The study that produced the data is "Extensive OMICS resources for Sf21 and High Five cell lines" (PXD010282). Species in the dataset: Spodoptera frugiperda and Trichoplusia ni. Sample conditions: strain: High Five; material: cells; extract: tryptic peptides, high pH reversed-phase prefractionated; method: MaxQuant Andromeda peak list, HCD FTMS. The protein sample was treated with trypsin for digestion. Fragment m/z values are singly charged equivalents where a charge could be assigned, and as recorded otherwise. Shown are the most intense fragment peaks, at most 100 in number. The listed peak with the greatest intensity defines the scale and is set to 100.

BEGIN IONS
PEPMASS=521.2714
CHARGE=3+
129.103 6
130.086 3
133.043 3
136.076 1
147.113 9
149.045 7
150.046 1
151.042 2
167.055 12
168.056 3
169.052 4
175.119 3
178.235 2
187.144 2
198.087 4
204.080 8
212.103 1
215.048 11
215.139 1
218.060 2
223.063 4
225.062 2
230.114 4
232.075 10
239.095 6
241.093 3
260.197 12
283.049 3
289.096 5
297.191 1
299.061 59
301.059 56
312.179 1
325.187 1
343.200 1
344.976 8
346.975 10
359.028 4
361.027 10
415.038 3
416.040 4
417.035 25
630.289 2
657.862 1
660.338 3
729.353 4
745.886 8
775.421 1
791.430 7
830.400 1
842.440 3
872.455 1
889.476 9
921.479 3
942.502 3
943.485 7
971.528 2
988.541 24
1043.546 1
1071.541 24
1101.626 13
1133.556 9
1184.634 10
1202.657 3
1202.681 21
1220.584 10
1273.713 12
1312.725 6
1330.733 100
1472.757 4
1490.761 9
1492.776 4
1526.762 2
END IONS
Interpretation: AC(+57.02)GATIVNRTEELK
How sure: confident
Mass error: -0.4 ppm | Backbone bonds with an ion: 10 of 13 | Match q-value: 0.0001 | Precursor neutral mass: 1560.792 Da
Peak identities:
- y12, 1330.73
- y8, 988.54
- y10, 1202.68
- y9, 1101.63
- y11, 1273.71
- y2, 260.20
- b2, 232.08
- y13, 1490.76
- y1, 147.11
- y7, 889.48
- a2, 204.08
- y13(2+), 745.89
- b9, 943.49
- y1-18, 129.10
- y12-18, 1312.73
- b3, 289.10
- y13-18, 1472.76
- GAT internal, 230.11
- y1-17, 130.09
- imm. C(cam), 133.04
- C(+57.02)G internal, 218.06
- TI-28 internal, 187.14
- GAT-18 internal, 212.10
- TI internal, 215.14
- GATI internal, 343.20
- y7-17, 872.46